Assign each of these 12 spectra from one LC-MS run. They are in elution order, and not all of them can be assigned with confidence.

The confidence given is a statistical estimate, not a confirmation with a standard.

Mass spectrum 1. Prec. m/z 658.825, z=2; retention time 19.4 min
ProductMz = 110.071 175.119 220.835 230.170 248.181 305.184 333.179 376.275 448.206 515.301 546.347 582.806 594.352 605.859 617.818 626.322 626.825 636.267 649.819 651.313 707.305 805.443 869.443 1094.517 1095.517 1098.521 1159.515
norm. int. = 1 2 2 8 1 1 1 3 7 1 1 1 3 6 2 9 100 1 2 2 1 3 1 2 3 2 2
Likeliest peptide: (tmt)-CDGMASM(ox)K(tmt) (probable, 85%); or other (outside chance, 15%)
Bond coverage: 5 of 7; Protein: sulfate adenylyltransferase (sat, A0A6P1ZKR7); Protein positions: 356-363; Order taken from the database: G3-M4, S6-M7
Matched peaks:
230.170 whole tag
305.184 a1
333.179 b1
376.275 y1
448.206 b2
546.347 y3-CH4SO
626.825 prec-CH4SO 2+
636.267 b4
649.819 prec-H2O 2+
707.305 b5
805.443 y6-CH4SO
869.443 y6

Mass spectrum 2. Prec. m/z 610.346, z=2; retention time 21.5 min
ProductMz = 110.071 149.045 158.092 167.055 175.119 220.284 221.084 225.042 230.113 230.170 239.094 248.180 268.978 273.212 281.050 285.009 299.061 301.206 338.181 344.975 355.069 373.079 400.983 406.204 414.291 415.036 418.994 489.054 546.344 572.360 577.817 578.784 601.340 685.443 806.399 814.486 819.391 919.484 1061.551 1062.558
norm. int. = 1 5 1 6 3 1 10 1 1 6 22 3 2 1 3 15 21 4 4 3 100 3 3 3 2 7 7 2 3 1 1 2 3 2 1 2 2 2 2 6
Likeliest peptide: (tmt)-ALGTIESSGR (probable, 90%)
Bond coverage: 6 of 9; Termini: one end was not made by the enzyme; Order taken from the database: G3-T4, S7-G9
Matched peaks:
158.092 y1-NH3
175.119 y1
230.170 whole tag
273.212 a1
301.206 b1
406.204 y4
414.291 b2
572.360 b4
601.340 prec-H2O 2+
685.443 b5
806.399 y8
814.486 b6
919.484 y9

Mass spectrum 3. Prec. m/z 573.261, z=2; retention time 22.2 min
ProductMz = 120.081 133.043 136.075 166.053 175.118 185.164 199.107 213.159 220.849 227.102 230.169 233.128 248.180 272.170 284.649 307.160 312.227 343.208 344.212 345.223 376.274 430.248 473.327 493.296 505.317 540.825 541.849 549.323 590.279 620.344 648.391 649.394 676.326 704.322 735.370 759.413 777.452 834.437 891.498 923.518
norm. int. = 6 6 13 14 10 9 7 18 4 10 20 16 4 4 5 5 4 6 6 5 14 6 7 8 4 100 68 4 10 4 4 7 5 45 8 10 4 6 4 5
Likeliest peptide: unknown

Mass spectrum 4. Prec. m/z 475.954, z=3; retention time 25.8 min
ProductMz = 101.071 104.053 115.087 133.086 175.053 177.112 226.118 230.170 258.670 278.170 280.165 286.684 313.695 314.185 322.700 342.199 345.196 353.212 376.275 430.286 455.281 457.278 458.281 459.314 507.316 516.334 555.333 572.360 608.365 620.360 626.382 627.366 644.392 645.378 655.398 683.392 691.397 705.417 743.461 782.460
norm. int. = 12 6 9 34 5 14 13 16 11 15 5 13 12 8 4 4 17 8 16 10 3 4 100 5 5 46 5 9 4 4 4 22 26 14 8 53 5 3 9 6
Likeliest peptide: (tmt)-DIPQVQGT(-h2o)K(tmt) (probable, 90%)
Bond coverage: 8 of 8; Protein: 4-hydroxy-tetrahydrodipicolinate synthase (dapA, A0A6P1ZDE2); Protein positions: 154-162; Order taken from the database: none
Matched peaks:
101.071 imm(Q)
226.118 internal PQ
230.170 whole tag
258.670 y3 2+
313.695 y4-H2O 2+
314.185 y4-NH3 2+
322.700 y4 2+
345.196 b1
376.275 y1
430.286 a2
458.281 b2
459.314 y2
516.334 y3
555.333 b3
626.382 y4-H2O
627.366 y4-NH3
644.392 y4
655.398 a4
683.392 b4
743.461 y5
782.460 b5

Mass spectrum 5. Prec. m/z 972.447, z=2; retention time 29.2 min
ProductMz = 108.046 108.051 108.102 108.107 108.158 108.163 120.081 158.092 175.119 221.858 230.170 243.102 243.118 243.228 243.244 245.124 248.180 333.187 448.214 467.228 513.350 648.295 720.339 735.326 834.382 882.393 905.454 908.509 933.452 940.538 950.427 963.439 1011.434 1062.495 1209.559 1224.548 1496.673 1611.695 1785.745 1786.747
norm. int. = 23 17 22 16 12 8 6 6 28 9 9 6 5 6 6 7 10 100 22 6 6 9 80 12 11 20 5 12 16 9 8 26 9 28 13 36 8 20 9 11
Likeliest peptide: (tmt)-Q(-nh3)YTDNVEFSAEDASR (favoured, 70%); or other (outside chance, 30%)
Matched peaks:
120.081 imm(F)
158.092 y1-NH3
175.119 y1
230.170 whole tag
245.124 y2-NH3
333.187 y3
448.214 y4
648.295 y6
720.339 b4
735.326 y7
834.382 b5
882.393 y8
905.454 a6
933.452 b6
963.439 prec-H2O 2+
1011.434 y9
1062.495 b7
1209.559 b8
1224.548 y11
1496.673 b11
1611.695 b12

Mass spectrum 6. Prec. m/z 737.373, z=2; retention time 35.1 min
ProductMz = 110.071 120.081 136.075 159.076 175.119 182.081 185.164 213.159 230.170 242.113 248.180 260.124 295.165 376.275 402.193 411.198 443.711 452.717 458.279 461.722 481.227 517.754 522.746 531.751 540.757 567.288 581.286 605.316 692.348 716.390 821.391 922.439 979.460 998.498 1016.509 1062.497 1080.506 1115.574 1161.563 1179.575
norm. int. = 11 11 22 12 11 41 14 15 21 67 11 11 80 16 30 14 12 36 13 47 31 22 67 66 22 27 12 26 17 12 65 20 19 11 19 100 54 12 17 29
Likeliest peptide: (tmt)-VEM(ox)SETGTVLY (secure, 99%)
Bond coverage: 9 of 10; Protein: ATP synthase subunit alpha (atpA, A0A6P1ZNI9); Protein positions: 23-33; Termini: one end was not made by the enzyme; Order taken from the database: V1-E2
Matched peaks:
136.075 imm(Y)
159.076 internal TG
182.081 y1
185.164 internal VL-CO
213.159 internal VL
230.170 whole tag
242.113 internal TGT-H2O
260.124 internal TGT
295.165 y2
458.279 b2
605.316 b3
692.348 b4
821.391 b5
922.439 b6
979.460 b7
1016.509 b8-CH4SO
1062.497 b8-H2O
1080.506 b8
1115.574 b9-CH4SO
1161.563 b9-H2O
1179.575 b9

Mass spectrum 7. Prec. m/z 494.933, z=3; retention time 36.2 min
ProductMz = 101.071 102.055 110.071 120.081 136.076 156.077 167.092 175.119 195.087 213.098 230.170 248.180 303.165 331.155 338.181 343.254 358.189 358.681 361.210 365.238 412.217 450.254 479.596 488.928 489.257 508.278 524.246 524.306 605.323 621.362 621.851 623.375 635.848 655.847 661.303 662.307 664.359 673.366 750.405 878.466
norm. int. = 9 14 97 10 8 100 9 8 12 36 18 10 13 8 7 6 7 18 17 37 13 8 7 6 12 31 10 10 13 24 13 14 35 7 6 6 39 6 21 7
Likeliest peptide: (tmt)-DLM(ox)QEVFSIR (outside chance, 35%); or other (favoured, 65%)
Matched peaks:
101.071 imm(Q)
102.055 imm(E)
120.081 imm(F)
175.119 y1
230.170 whole tag
488.928 prec-H2O 3+
489.257 prec-NH3 3+
605.323 b3
621.362 y5
750.405 y6
878.466 y7

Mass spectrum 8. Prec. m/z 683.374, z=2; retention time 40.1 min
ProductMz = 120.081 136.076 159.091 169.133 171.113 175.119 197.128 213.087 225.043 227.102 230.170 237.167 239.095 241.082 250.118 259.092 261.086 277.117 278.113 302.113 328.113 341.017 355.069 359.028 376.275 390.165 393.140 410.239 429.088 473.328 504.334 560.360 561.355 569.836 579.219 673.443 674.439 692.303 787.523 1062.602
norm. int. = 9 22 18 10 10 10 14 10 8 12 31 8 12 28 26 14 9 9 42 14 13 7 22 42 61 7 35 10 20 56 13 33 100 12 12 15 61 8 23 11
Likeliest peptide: NYDWLIGQK(tmt) (secure, 99%)
Bond coverage: 7 of 8; Protein: Rhodanese-like domain-containing protein (DQK91_14105, A0A6P1ZFZ2); Protein positions: 79-87; Order taken from the database: N1-Y2
Matched peaks:
136.076 imm(Y)
159.091 imm(W)
171.113 internal IG
230.170 whole tag
250.118 a2
261.086 b2-NH3
278.113 b2
302.113 internal DW
376.275 y1
393.140 b3
504.334 y2
561.355 y3
579.219 b4
674.439 y4
692.303 b5
787.523 y5

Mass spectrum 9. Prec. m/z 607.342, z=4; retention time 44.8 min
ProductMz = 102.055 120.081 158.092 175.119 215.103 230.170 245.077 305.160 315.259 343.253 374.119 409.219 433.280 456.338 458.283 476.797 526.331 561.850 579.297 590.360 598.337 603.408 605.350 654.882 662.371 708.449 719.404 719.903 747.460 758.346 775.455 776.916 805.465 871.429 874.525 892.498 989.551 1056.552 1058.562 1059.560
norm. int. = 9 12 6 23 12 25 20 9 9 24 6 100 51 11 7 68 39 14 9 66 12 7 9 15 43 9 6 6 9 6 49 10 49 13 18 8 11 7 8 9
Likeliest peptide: (tmt)-IVEESSQPGMSVSYVARK(tmt) at M+1 (outside chance, 35%); or other (favoured, 65%)
Matched peaks:
102.055 imm(E)
230.170 whole tag
315.259 a1
343.253 b1
433.280 y5 2+
476.797 y6 2+
526.331 y7 2+

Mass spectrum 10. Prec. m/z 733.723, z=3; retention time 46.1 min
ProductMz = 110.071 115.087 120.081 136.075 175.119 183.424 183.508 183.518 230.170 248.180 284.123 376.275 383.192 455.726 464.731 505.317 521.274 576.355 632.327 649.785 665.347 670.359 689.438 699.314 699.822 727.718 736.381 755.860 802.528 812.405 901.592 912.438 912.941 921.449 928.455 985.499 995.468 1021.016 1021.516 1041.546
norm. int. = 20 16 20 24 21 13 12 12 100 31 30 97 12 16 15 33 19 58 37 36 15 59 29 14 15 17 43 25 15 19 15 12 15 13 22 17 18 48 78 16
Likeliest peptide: (tmt)-GSSFGAPC(cam)PGEVLLAEK(tmt) with a sodium ion in place of a proton (+21.982 Da) (unlocalised) (probable, 90%)
Protein: Glutamate-1-semialdehyde 2,1-aminomutase (hemL, A0A6P1ZE28); Protein positions: 82-98
Matched peaks:
120.081 imm(F)
230.170 whole tag
376.275 y1
505.317 y2
576.355 y3
665.347 b5
689.438 y4
727.718 prec-H2O 3+
736.381 b6
802.528 y5
901.592 y6

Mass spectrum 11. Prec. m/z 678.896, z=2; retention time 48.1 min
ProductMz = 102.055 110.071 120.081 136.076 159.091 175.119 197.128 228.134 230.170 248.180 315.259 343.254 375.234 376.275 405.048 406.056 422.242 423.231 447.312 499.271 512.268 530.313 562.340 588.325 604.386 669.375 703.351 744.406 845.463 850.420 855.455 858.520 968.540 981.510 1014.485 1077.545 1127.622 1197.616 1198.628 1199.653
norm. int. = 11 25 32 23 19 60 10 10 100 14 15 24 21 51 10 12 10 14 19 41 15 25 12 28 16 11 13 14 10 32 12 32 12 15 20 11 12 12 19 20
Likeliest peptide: (tmt)-PGDLGWIITR (secure, 99%)
Bond coverage: 5 of 9; Protein: MarR family transcriptional regulator (E8L03_18515, A0ABX6NJE0); Protein positions: 169-178; Order taken from the database: P1-D3, L4-G5, I8-T9
Matched peaks:
159.091 imm(W)
175.119 y1
230.170 whole tag
499.271 b3
669.375 b5
855.455 b6
858.520 y7
968.540 b7

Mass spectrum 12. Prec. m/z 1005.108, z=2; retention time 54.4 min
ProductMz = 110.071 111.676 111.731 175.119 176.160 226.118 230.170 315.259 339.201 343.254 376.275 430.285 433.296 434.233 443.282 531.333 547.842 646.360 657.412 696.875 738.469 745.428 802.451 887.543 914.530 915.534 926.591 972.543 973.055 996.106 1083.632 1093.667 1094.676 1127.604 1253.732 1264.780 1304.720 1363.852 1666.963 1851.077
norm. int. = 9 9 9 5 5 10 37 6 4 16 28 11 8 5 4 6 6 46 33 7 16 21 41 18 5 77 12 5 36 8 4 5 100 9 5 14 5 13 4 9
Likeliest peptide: (tmt)-LSTDVGIPAGLVE(-h2o)LGK(tmt) (probable, 85%); or other (outside chance, 15%)
Bond coverage: 12 of 15; Protein: Iron-containing alcohol dehydrogenase (DQK91_21595, A0A6P1Z9T4); Protein positions: 334-349; Order taken from the database: P8-A9, G10-L11, E13-L14
Matched peaks:
226.118 internal PAG
230.170 whole tag
315.259 a1
339.201 internal GIPA
343.254 b1
376.275 y1
430.285 b2
433.296 y2
531.333 b3
547.842 y9 2+
646.360 b4
657.412 y4
738.469 y5-H2O
745.428 b5
802.451 b6
887.543 a7
915.534 b7
926.591 y7
996.106 prec-H2O 2+
1083.632 b9
1094.676 y9
1253.732 b11
1264.780 y11
1363.852 y12
1666.963 y15

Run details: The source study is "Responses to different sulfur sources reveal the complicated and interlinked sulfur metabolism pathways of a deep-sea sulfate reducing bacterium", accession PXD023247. Sampled organism(s): Oceanidesulfovibrio marinus. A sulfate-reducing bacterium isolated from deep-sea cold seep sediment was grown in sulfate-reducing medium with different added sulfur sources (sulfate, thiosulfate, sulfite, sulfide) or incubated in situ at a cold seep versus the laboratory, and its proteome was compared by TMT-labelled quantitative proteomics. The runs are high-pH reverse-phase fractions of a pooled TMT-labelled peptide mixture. Cells lysed by sonication in 8 M urea; reduced, alkylated, trypsin digested; TMT labelled, pooled; high-pH reverse-phase fractionation; nanoLC-MS/MS on Q Exactive Plus, NSI positive mode, data-dependent acquisition. Sample conditions: run type: fraction series; strain: CS1; material: cells. The peptides come from proteins digested with trypsin. Fragmentation was carried out by HCD, with Q Exactive Plus as the instrument.